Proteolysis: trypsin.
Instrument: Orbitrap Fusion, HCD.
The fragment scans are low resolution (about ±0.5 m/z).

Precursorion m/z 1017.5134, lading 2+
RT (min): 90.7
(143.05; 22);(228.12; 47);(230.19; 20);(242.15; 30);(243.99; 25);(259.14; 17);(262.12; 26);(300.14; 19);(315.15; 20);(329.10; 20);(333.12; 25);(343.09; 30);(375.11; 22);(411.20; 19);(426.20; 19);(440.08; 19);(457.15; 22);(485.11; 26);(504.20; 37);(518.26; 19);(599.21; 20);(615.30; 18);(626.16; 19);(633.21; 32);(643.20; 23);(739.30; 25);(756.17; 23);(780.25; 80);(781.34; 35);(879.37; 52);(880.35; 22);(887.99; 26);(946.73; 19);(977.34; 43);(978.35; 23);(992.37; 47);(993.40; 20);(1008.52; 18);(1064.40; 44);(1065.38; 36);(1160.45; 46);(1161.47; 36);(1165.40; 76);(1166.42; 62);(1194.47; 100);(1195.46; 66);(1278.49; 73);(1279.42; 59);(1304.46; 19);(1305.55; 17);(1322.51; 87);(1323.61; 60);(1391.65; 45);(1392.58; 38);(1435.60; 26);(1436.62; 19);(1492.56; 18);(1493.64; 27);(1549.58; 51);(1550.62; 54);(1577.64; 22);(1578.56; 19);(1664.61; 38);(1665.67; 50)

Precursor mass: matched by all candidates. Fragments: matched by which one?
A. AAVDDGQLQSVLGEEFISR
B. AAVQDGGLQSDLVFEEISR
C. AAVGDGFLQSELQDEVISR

It's B: AAVQDGGLQSDLVFEEISR. Ion types: b and y; matched: 7 for A, 18 for B and 5 for C.

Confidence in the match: 0.99
Ion assignments: 143.05 = b2 | 242.15 = b3 | 243.99 = y2-H2O | 262.12 = y2 | 375.11 = y3 | 457.15 = a5 | 485.11 = b5 | 504.20 = y4 | 599.21 = b7 | 633.21 = y5 | 780.25 = y6 | 781.34 = y6 isotope | 879.37 = y7 | 880.35 = y7 isotope | 887.99 = y16-H2O++ | 992.37 = y8 | 993.40 = y8 isotope | 1008.52 = p-H2O++ | 1194.47 = y10 | 1195.46 = y10 isotope | 1304.46 = y11-H2O | 1322.51 = y11 | 1323.61 = y11 isotope | 1435.60 = y12 | 1436.62 = y12 isotope | 1492.56 = y13 | 1549.58 = y14 | 1550.62 = y14 isotope | 1664.61 = y15